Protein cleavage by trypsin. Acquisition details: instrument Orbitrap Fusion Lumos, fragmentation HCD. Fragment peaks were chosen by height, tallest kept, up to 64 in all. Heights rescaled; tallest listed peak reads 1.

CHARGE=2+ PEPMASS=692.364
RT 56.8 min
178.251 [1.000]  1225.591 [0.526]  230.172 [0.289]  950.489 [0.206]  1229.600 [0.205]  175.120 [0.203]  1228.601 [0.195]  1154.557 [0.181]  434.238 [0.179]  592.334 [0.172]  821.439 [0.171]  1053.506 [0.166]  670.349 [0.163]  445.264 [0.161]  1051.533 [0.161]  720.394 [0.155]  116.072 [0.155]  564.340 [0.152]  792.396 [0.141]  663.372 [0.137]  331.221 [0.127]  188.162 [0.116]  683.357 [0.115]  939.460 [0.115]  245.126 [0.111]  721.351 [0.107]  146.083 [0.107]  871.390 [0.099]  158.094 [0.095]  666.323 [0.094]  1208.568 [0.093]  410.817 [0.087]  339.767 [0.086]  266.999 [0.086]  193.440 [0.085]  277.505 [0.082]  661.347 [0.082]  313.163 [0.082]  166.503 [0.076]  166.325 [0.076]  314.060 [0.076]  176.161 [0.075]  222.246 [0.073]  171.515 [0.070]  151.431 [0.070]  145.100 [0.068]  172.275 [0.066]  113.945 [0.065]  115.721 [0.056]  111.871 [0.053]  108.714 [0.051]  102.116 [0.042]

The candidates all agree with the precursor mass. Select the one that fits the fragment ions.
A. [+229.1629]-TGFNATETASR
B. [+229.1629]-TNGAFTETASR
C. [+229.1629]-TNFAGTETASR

Option C: [+229.1629]-TNFAGTETASR. For the b and y ions, the match counts are 8 for A, 10 for B and 14 for C.

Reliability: 99%
Explained peaks: y1 at 175.120, y4 at 434.238, y7 at 721.351, y8 at 792.396, y9 at 939.460, y10 at 1053.506, b1 at 331.221, b2 at 445.264, b3 at 592.334, b4 at 663.372, b5 at 720.394, b6 at 821.439, b7 at 950.489, b8 at 1051.533, y1-NH3 at 158.094, y2-NH3 at 245.126, a3 at 564.340, prec-H2O++ at 683.357, whole tag at 230.172